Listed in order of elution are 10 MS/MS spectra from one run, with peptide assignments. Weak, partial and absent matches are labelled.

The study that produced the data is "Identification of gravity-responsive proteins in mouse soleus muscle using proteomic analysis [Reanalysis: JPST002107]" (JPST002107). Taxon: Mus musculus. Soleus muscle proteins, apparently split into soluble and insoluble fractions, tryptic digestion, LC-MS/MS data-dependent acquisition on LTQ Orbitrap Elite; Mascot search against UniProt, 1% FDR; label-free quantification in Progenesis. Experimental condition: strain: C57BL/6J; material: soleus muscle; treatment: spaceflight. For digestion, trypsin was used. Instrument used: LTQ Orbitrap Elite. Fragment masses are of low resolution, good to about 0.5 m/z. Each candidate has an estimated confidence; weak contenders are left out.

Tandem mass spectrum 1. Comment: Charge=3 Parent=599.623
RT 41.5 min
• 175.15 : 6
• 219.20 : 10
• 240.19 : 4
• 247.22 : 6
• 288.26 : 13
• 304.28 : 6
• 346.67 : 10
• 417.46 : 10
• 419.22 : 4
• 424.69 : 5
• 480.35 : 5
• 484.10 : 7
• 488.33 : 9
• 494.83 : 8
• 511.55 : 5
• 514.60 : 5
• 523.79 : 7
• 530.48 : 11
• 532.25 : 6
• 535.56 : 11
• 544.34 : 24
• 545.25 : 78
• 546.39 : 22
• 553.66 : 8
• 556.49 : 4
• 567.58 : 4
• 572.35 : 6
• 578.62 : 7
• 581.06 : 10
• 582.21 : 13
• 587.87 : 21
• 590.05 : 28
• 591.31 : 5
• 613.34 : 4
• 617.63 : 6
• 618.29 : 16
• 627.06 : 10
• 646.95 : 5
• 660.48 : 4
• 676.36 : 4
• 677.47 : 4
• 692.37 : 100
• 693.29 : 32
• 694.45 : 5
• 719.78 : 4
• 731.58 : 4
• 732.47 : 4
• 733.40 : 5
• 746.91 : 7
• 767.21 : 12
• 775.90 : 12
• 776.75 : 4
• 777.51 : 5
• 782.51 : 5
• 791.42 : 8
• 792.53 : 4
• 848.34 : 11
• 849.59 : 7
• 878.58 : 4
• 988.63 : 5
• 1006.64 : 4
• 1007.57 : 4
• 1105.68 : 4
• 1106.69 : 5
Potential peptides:
  VFDKES(fo)NGTVM(ox)GAELR | tentative, 55%
  VFDK(fo)ESNGTVM(ox)GAELR | speculative, 25%
Positional isomers that this scan does not fully resolve.
Protein match: Myosin light chain 4 (Myl4, P09541); Organism: Mus musculus; Observed mass: 1795.847 Da
Ions assigned for the first candidate: 175.15 y(1) +R | 288.26 y(2) +L | 417.46 y(3) +E | 488.33 y(4) +A | 545.25 y(5) +G | 692.37 y(6) +M(ox) | 346.67 y(6)²⁺ | 791.42 y(7) +V | 532.25 y(10)²⁺ +NGT | 590.05 y(11)²⁺ +S(fo) | 775.90 y(14)²⁺ +DKE | 247.22 b(2) +VF | 848.34 b(7) | 424.69 b(7)²⁺ | 1105.68 b(10) +GTV | 553.66 b(10)²⁺ | 627.06 b(11)²⁺ +M(ox) | 544.34 b(10)-H2O²⁺ | 219.20 a(2) | 591.31 a(5) | 546.39 y(5) iso1 | 693.29 y(6) iso1 | 792.53 y(7) iso1

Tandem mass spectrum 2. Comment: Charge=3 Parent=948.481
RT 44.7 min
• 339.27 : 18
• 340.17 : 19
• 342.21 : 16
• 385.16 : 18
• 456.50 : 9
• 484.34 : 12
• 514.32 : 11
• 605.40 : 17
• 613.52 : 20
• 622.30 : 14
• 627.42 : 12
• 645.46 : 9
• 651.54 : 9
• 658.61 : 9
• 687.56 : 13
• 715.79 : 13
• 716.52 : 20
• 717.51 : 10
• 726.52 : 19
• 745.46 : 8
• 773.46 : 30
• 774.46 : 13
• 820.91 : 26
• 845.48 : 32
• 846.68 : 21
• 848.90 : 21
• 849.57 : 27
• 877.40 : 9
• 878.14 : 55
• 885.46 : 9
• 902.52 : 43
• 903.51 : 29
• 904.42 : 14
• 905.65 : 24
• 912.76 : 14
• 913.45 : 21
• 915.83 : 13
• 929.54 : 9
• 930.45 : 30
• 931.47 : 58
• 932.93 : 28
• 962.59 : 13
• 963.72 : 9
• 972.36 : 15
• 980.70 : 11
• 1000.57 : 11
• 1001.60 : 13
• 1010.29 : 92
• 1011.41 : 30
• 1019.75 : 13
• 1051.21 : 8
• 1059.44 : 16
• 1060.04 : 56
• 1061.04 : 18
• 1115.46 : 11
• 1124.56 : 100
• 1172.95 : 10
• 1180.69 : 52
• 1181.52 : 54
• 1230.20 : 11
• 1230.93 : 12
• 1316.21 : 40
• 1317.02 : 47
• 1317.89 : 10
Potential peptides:
  VLGDVIEVHGKHEERQDEH(cam)GFISR | speculative, 35%
  VLGDVIEVHGKHEERQDE(cam)HGFISR | speculative, 15%
  VLGDVIEVHGKHEERQD(cam)EHGFISR | speculative, 10%
Positional isomers that this scan does not fully resolve.
Observed mass: 2842.421 Da
Ions assigned for the first candidate: 773.46 y(6) | 902.52 y(7) +E | 651.54 y(10)²⁺ +RQD | 848.90 y(13)²⁺ +HEE | 1010.29 y(16)²⁺ +HGK | 1059.44 y(17)²⁺ +V | 1180.69 y(19)²⁺ +IE | 1230.20 y(20)²⁺ +V | 1316.21 y(22)²⁺ +GD | 878.14 y(22)³⁺ | 915.83 y(23)³⁺ +L | 385.16 b(4) | 484.34 b(5) +V | 726.52 b(7) +IE | 962.59 b(9) +VH | 1019.75 b(10) +G | 885.46 y(7)-NH3 | 774.46 y(6) iso1 | 903.51 y(7) iso1 | 963.72 b(9) iso1

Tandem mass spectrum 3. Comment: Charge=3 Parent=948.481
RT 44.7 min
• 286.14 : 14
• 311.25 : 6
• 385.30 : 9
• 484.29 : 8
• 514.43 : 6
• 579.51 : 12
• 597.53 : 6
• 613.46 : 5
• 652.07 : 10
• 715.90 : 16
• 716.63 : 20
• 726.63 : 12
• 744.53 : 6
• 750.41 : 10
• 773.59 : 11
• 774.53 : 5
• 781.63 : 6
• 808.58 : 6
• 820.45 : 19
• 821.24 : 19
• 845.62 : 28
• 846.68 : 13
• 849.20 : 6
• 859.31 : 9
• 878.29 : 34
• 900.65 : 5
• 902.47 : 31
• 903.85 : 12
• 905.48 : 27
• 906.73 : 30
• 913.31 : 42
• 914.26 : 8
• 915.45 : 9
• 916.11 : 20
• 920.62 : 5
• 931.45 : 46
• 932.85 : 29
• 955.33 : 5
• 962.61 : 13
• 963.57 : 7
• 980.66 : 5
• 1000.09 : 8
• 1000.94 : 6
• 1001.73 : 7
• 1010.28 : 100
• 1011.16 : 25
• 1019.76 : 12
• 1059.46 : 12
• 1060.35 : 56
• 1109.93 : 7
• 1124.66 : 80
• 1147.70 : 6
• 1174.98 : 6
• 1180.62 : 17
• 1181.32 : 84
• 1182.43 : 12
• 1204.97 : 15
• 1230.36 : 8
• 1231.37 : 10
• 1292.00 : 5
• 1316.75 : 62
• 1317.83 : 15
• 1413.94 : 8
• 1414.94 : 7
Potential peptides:
  VLGDVIEVH(cam)GKHEERQDEHGFISR | speculative, 35%
  VLGDVIEVHGK(cam)HEERQDEHGFISR | speculative, 10%
  VLGDVIEVHGKHEE(cam)RQDEHGFISR | speculative, 10%
  VLGDVIEVHGKHEERQD(cam)EHGFISR | speculative, 5%
Positional isomers that this scan does not fully resolve.
Observed mass: 2842.421 Da
Ions assigned for the first candidate: 579.51 y(5) | 716.63 y(6) +H | 845.62 y(7) +E | 820.45 y(13)²⁺ | 913.31 y(15)²⁺ +GK | 1010.28 y(16)²⁺ +H(cam) | 1180.62 y(19)²⁺ +IEV | 1230.36 y(20)²⁺ +V | 385.30 b(4) | 484.29 b(5) +V | 597.53 b(6) +I | 726.63 b(7) +E | 1019.76 b(9) +VH(cam) | 1204.97 b(11) +GK | 1000.09 b(17)²⁺ | 1292.00 b(22)²⁺ | 846.68 y(7) iso1

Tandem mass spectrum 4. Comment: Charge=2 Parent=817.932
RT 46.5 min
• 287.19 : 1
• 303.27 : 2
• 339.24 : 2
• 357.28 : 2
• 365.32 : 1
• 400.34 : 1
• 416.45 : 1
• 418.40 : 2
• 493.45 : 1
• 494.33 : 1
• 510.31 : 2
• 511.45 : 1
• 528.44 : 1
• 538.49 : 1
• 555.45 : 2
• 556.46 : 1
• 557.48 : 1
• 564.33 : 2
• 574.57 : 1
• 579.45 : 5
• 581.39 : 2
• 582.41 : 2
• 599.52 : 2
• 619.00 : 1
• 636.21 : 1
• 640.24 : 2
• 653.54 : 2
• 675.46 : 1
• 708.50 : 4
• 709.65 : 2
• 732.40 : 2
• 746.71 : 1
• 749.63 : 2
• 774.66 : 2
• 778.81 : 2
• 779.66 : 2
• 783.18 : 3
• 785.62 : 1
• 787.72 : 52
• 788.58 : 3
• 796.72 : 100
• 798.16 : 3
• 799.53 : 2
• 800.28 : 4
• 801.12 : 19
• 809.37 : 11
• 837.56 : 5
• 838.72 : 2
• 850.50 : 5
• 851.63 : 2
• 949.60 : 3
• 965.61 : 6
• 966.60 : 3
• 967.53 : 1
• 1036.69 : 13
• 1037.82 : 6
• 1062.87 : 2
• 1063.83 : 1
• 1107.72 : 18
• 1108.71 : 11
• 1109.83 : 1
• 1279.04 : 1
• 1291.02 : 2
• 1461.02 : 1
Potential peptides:
  ENLK(carb)AAQEEYIKR | fair, 70%
  (carb)-ENLKAAQEEYIKR | speculative, 20%
Positional isomers that this scan does not fully resolve.
Observed mass: 1633.849 Da
Ions assigned for the first candidate: 303.27 y(2) +KR | 579.45 y(4) +YI | 708.50 y(5) +E | 837.56 y(6) +E | 965.61 y(7) +Q | 1036.69 y(8) +A | 1107.72 y(9) +A | 599.52 b(5) | 339.24 b(3)-H2O | 582.41 b(5)-NH3 | 809.37 precursor-H2O²⁺ | 709.65 y(5) iso1 | 838.72 y(6) iso1 | 966.60 y(7) iso1 | 1037.82 y(8) iso1 | 1108.71 y(9) iso1

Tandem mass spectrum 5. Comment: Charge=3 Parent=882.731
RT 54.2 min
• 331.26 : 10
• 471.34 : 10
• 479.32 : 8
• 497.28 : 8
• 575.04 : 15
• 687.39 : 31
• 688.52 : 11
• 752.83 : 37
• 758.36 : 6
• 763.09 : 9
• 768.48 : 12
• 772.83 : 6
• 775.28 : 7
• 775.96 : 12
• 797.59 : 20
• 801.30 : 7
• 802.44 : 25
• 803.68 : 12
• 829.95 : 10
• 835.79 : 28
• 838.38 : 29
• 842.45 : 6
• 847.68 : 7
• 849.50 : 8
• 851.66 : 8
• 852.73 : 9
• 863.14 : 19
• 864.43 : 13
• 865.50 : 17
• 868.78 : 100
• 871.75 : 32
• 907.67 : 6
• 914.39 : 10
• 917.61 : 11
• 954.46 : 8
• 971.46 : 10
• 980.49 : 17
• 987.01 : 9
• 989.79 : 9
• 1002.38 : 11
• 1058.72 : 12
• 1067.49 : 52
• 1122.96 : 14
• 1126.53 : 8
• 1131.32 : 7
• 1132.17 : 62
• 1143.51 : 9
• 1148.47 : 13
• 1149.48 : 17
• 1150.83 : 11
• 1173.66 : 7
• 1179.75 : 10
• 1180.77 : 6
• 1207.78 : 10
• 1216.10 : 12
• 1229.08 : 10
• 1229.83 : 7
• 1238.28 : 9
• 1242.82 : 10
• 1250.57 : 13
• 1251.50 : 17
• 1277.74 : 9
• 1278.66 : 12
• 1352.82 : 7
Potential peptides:
  (carb)-VNKEC(cam)C(cam)HGDLLEC(cam)ADDRAELAK | fair, 80%
  VNK(carb)EC(cam)C(cam)HGDLLEC(cam)ADDRAELAK | speculative, 10%
Positional isomers that this scan does not fully resolve.
Protein match: Albumin (Alb, P07724); Organism: Mus musculus; Observed mass: 2645.171 Da
Ions assigned for the first candidate: 331.26 y(3) +LAK | 687.39 y(6) +RAE | 802.44 y(7) +D | 917.61 y(8) +D | 1148.47 y(10) +C(cam)A | 575.04 y(10)²⁺ | 1277.74 y(11) +E | 752.83 y(13)²⁺ +LL | 838.38 y(15)²⁺ +GD | 987.01 y(17)²⁺ +C(cam)H | 797.59 y(20)³⁺ +KEC(cam) | 1143.51 b(9) | 865.50 b(14)²⁺ | 980.49 b(16)²⁺ +DD | 772.83 b(19)³⁺ +RAE | 1250.57 b(21)²⁺ +LA | 497.28 b(4)-NH3 | 954.46 b(7)-NH3 | 1149.48 b(19)-H2O²⁺ | 1058.72 b(17)²⁺ or y(18)-NH3²⁺ | 688.52 y(6) iso1

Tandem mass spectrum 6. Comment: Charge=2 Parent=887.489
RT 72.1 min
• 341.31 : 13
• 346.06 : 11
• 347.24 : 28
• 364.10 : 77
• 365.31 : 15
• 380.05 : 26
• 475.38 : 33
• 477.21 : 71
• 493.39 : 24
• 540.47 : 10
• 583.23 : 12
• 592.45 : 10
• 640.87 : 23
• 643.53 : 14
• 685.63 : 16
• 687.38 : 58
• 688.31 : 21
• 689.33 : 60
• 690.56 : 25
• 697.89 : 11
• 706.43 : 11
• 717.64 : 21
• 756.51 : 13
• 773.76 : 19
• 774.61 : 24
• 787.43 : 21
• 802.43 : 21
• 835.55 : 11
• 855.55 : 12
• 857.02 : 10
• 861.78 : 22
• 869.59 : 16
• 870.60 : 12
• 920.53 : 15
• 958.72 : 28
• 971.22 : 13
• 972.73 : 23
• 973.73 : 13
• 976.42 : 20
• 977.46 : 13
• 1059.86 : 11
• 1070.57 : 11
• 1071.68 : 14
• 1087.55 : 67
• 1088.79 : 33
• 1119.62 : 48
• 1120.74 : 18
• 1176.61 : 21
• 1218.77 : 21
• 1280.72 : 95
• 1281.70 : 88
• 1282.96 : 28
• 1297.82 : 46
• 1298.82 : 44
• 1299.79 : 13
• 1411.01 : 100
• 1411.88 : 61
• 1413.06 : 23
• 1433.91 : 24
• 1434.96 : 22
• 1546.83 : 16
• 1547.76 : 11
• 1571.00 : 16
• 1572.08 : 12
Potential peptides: no peptide assigned
Observed mass: 1772.963 Da

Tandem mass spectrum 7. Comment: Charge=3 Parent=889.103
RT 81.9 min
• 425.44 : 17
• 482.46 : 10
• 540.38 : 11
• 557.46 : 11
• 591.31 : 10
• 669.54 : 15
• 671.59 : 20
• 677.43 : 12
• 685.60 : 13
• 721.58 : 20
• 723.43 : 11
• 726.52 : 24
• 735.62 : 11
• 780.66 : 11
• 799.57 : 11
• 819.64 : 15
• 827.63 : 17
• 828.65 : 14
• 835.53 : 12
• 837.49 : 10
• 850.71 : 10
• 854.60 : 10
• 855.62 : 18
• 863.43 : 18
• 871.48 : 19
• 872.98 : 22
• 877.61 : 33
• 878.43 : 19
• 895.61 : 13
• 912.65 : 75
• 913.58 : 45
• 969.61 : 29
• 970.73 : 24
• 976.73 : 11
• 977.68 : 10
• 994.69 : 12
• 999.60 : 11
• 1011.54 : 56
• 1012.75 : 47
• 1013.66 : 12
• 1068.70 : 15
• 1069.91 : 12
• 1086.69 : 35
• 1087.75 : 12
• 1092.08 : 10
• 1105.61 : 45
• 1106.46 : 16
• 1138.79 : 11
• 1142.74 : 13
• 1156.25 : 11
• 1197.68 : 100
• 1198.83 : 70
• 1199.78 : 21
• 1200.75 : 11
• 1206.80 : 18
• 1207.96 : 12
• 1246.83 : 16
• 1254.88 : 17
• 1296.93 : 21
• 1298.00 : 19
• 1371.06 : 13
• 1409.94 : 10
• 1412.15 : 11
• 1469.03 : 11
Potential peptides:
  GIWHNDNK(cam)SFLVWVNEEDHLR | tentative, 50%
Observed mass: 2664.287 Da
Ions assigned: 425.44 y(3) +HLR | 540.38 y(4) +D | 669.54 y(5) +E | 912.65 y(7) +NE | 1011.54 y(8) +V | 1197.68 y(9) +W | 1296.93 y(10) +V | 1409.94 y(11) +L | 1086.69 y(17)²⁺ | 723.43 b(6) | 837.49 b(7) +N | 685.60 b(11)²⁺ | 1469.03 b(12) +V | 877.61 b(14)²⁺ +WV | 895.61 y(7)-NH3 | 994.69 y(8)-NH3 or a(8) | 913.58 y(7) iso1 | 1198.83 y(9) iso1 | 1298.00 y(10) iso1

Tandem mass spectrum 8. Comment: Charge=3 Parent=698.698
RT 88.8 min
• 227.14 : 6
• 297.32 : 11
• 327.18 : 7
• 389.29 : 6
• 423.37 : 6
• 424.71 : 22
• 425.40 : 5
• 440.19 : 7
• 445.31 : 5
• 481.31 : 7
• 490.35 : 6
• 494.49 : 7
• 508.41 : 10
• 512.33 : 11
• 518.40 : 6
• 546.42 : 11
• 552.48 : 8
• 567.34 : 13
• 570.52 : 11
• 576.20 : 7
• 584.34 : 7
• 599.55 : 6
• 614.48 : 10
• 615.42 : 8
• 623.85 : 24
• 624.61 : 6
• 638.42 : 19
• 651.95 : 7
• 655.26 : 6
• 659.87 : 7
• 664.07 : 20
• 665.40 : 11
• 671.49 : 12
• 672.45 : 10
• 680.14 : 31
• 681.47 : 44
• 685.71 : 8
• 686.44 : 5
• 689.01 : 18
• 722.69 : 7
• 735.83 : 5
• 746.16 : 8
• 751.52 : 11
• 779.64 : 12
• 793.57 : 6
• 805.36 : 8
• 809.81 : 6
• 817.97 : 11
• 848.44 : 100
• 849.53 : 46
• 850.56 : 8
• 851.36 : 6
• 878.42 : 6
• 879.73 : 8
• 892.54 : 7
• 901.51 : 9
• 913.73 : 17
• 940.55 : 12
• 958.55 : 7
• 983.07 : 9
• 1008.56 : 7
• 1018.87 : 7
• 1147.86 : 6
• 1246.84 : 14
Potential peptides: unknown
Observed mass: 2093.072 Da

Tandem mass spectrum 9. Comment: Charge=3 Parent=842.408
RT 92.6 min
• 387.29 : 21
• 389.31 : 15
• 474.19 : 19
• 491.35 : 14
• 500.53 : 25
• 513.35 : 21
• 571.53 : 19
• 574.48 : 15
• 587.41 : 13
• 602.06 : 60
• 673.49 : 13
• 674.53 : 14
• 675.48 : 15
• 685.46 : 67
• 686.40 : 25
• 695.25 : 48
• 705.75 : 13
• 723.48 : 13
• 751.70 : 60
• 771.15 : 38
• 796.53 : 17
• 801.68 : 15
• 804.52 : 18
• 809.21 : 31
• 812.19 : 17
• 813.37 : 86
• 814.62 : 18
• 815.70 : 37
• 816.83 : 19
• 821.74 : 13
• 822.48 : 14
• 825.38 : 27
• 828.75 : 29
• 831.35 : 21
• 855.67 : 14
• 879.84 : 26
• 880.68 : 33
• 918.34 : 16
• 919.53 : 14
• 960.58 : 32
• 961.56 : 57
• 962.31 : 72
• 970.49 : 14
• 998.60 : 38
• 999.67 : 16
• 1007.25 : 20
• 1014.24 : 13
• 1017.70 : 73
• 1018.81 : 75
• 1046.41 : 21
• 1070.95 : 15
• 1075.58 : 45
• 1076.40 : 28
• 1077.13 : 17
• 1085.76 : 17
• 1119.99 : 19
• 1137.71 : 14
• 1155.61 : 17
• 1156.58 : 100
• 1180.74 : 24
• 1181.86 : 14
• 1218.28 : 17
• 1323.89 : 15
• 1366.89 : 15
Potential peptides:
  TNC(cam)DLYEKLGEYGFQNAILVR with a sodium ion in place of a proton (+21.982 Da) (unlocalised) | good, 90%
Protein match: Albumin (Alb, P07724); Organism: Mus musculus; Observed mass: 2524.202 Da
Ions assigned: 387.29 y(3) +LVR | 500.53 y(4) +I | 571.53 y(5) +A | 685.46 y(6) +N | 813.37 y(7) +Q | 960.58 y(8) +F | 1017.70 y(9) +G | 1180.74 y(10) +Y | 1366.89 y(12) +GE | 804.52 y(14)²⁺ +KL | 879.84 y(15)²⁺ +E(na) | 961.56 y(16)²⁺ +Y | 1075.58 y(18)²⁺ +DL | 1155.61 y(19)²⁺ +C(cam) | 771.15 y(19)³⁺ | 491.35 b(4) | 918.34 b(7) +LYE(na) | 1046.41 b(8) +K | 673.49 b(11)²⁺ +LGE | 796.53 y(7)-NH3 | 474.19 b(4)-NH3 | 686.40 y(6) iso1 | 1181.86 y(10) iso1

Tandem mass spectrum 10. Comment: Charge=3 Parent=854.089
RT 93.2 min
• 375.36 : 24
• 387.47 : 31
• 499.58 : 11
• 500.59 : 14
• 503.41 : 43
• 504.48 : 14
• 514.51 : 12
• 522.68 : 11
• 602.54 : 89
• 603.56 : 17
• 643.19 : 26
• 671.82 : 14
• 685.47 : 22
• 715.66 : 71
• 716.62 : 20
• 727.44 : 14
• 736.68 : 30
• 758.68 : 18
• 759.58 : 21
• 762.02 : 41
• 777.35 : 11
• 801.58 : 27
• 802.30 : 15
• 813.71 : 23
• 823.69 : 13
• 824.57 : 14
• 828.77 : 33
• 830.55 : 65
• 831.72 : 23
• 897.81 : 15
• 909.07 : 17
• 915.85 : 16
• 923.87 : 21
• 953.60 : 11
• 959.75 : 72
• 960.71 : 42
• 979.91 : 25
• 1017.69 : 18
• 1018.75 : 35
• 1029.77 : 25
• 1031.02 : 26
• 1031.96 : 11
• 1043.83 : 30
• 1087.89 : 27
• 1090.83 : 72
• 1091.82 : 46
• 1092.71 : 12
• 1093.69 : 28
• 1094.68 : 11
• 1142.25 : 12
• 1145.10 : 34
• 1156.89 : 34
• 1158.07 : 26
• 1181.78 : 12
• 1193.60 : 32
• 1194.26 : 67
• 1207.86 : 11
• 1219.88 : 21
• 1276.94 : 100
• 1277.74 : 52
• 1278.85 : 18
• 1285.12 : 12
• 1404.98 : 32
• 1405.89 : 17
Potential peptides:
  (cam)-TNC(cam)DLYEKLGEYGFQNAILVR | tentative, 50%
  TNC(cam)D(cam)LYEKLGEYGFQNAILVR | speculative, 15%
Positional isomers that this scan does not fully resolve.
Observed mass: 2559.245 Da
Ions assigned for the first candidate: 387.47 y(3) +LVR | 500.59 y(4) +I | 685.47 y(6) +NA | 813.71 y(7) +Q | 1017.69 y(9) +GF | 824.57 b(6) | 953.60 b(7) +E | 1031.02 b(17)²⁺ | 1087.89 b(18)²⁺ +I | 1193.60 b(20)²⁺ +LV